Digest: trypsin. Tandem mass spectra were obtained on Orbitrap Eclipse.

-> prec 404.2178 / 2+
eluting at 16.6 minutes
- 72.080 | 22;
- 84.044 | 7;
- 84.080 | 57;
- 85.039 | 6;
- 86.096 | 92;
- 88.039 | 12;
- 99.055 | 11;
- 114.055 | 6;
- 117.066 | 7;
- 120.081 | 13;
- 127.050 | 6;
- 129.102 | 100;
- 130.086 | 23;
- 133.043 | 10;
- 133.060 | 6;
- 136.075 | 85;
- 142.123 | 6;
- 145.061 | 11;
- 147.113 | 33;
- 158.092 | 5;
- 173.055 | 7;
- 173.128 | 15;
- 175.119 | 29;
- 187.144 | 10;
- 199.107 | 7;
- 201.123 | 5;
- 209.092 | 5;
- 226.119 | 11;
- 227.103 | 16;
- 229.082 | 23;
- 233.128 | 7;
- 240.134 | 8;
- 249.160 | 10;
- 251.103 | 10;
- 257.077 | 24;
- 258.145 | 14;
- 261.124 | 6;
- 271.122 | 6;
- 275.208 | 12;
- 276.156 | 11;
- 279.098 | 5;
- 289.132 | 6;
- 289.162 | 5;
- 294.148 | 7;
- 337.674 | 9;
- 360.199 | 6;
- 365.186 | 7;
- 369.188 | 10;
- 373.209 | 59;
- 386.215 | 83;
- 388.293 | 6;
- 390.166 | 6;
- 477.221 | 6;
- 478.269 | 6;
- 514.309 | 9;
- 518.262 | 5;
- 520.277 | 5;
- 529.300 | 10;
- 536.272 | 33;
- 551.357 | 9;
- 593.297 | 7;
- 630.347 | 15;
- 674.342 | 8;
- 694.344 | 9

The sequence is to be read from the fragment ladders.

The neutral mass calculated from the precursor m/z 404.2178 and charge 2+ is 806.421 Da.

y-ion ladder, read starting at the C-terminus, from H2O plus a proton (19.018):
y1 147.113: +128.095 = K
y2 294.148: +147.035 = M(+15.99)
y3 365.186: +71.038 = A
y4 478.269: +113.083 = L/I
y5 593.297: +115.028 = D
y6 694.344: +101.047 = T
Remaining mass between the last y ion and MH+: 113.08 = L/I

Record: peptide ITDLAM(ox)K, matched; mass 806.421 Da, calculated. Caveat: nothing in these steps tells L from I.

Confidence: firm, 99%
Peaks accounted for: 147.113: y1; 294.148: y2; 365.186: y3; 478.269: y4; 593.297: y5; 694.344: y6; 129.102: y1-H2O; 130.086: y1-NH3; 529.300: y5-CH4SO; 630.347: y6-CH4SO; 187.144: a2; 84.080: immonium K-NH3; 86.096: immonium L/I; 88.039: immonium D
Likely interfering peptide: GSLYDC(cam)KPGGR (3+), giving 145.061: b2; 175.119: y1; 258.145: b3; 289.162: y3; 386.215: y4; 514.309: y5; 674.342: y6